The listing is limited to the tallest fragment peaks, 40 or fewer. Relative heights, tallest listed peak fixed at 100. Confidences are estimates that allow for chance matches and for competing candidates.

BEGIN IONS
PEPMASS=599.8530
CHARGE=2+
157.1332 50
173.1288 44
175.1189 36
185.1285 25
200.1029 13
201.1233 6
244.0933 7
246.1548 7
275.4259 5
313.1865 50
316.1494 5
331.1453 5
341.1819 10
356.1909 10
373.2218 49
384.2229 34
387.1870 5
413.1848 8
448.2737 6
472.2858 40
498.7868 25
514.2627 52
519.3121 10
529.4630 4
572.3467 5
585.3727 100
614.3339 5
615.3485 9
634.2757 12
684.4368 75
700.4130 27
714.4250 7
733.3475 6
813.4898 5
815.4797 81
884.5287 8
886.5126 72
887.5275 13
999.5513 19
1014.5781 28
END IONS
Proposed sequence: AIQAMVIVPTR
Confidence in the match: secure
PTMs: none
Molecular formula: C53H95N15O14S
Backbone bonds with an ion: 8 of 10
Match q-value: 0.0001
Taxon: Caenorhabditis elegans
Observed mass: 1197.691 Da
Assigned peaks: y5 585.3727, y7 815.4797, y6 684.4368, y8 886.5126, b3 313.1865, a2 157.1332, y3 373.2218, y4 472.2858, y1 175.1189, b4 384.2229, y9 1014.5781, y9-H2O²⁺ 498.7868, b2 185.1285, int(QA) 200.1029, y3-NH3 356.1909, b6 614.3339, int(QAM) 331.1453

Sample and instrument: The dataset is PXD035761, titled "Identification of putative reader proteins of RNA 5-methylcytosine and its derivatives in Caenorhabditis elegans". Taxon: Caenorhabditis elegans. Experimental condition: material: whole worm lysate, RNA bait pulldown; time: gravid adult; medium: NGM plates with E. coli HB101. Digestion: trypsin. The instrument used was Q Exactive. Where isotope peaks gave a fragment's charge, it was converted to its singly charged m/z.